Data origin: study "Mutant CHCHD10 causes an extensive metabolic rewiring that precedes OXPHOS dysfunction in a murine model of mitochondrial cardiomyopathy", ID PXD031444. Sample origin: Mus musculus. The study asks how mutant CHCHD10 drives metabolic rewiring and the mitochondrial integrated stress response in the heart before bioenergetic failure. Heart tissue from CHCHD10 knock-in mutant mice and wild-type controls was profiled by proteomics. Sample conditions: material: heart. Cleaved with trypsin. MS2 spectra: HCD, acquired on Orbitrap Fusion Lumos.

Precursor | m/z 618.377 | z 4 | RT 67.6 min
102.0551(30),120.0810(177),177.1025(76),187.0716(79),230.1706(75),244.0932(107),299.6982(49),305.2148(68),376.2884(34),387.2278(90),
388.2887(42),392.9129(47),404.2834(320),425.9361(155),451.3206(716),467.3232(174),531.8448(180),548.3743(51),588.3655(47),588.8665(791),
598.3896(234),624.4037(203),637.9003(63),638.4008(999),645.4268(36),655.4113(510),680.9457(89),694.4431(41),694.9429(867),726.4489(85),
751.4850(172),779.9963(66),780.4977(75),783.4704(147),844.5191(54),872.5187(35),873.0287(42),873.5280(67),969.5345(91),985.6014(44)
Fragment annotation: imm E 102.0551 | imm F 120.0810 | GE internal 187.0716 | EN internal 244.0932 | y2^2+ 299.6982 | whole tag 305.2148 | a1 376.2884 | b1 404.2834 | y1 451.3206 | b3^2+ 467.3232 | b4^2+ 531.8448 | b5^2+ 588.8665 | y2 598.3896 | b6^2+ 638.4008 | y3 655.4113 | b7^2+ 694.9429 | y4 726.4489 | b8^2+ 751.4850 | b9^2+ 779.9963 | b9^2+ iso1 780.4977 | y5 783.4704 | b10^2+ 844.5191 | PK(tmtpro)ENV internal 872.5187 | b11^2+ 873.0287 | b11^2+ iso1 873.5280 | y7 969.5345 | PK(tmtpro)ENVL internal 985.6014
First choice: (tmtpro)-VPK(tmtpro)ENVLIGEGAGFK(tmtpro)
Confidence in the match: 99%
Chemical formula: C95[13C]21H191N21[15N]6O30
Monoisotopic mass: 2469.4777 Da
Matched intensity: 86%
Bonds covered: 13 of 14
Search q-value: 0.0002
Organism: Mus musculus
Measured neutral mass: 2469.479 Da
Order not fixed by the main ion series: P2-K3